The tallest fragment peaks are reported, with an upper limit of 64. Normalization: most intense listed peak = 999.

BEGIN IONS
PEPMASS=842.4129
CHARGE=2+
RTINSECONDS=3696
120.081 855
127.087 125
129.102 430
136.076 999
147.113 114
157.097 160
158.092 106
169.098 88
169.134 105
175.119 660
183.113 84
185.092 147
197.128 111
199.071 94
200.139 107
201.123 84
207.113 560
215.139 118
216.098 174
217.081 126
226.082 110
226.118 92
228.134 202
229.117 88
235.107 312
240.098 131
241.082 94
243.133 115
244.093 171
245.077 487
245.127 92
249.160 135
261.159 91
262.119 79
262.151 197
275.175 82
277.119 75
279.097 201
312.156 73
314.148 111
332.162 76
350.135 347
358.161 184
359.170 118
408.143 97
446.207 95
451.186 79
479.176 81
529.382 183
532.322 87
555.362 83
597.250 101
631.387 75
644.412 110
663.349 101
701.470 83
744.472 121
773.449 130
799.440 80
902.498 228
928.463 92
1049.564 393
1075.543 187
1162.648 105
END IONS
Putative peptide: unknown
Measured neutral mass: 1682.811 Da

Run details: Cleavage enzyme: trypsin. The fragments were produced by HCD.